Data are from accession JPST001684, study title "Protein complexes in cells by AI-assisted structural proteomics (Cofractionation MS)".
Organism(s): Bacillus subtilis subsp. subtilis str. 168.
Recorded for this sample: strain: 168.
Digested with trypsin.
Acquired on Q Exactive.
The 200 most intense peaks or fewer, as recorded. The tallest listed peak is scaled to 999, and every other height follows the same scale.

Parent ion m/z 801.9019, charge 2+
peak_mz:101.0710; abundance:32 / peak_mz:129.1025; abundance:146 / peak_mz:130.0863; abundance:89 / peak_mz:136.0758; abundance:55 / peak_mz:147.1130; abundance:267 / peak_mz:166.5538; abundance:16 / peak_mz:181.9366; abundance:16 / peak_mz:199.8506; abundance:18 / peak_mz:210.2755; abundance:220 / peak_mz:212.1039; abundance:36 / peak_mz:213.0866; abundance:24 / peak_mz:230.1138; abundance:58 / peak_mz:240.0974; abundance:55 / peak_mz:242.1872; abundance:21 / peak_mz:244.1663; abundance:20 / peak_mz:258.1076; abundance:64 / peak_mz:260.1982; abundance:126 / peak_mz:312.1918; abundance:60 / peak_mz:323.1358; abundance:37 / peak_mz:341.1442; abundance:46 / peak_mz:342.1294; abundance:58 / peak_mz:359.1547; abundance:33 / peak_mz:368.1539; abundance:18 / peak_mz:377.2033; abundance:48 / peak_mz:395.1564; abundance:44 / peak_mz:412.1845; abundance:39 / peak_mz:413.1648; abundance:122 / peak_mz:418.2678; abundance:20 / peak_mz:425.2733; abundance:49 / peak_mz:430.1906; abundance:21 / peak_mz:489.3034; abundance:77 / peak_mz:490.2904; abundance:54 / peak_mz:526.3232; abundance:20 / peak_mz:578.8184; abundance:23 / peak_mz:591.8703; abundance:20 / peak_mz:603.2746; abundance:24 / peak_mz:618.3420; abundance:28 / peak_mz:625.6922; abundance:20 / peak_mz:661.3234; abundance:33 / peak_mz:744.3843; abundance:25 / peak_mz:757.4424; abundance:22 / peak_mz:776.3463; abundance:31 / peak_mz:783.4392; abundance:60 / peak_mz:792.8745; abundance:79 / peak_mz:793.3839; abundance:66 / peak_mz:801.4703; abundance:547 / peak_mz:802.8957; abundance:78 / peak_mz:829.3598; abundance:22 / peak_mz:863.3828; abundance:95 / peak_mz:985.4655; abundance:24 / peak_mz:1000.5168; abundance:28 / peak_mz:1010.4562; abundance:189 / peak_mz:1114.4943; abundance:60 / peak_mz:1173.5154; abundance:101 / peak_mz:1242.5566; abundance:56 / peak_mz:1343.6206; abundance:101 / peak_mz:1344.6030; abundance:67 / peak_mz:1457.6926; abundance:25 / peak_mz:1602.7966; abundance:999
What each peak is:
y1+ +K 147.1130
y2+ +L 260.1982
y4+ +GT 418.2678
y5+ +A 489.3034
y6+ +E 618.3420
y10+ 1000.5168
y11++ +R 578.8184
y14++ +TTE 744.3843
b5+ 603.2746
b7+ +PE 829.3598
b9+ +GV 985.4655
b10+ +E 1114.4943
b12+ +AG 1242.5566
b13+ +T 1343.6206
y1-H2O+ 129.1025
y1-NH3+ 130.0863
y2-H2O+ 242.1872
prec+ 1602.7966
int AGT-H2O 212.1039
int AGT 230.1138
int EAG-H2O 240.0974
int EAG 258.1076
int EAGT 359.1547
Best candidate: DTTERPEGVEAGTLK
ID confidence: 99%
Runners-up: -
Calculated mass: 1601.7897 Da
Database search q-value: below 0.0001
Protein match: UDP-N-acetylglucosamine 2-epimerase (mnaA, P39131)
Residues: 303-317
Measured neutral mass: 1601.789 Da
Residues whose order the peaks leave open: T2-E4, P6-E7, G8-V9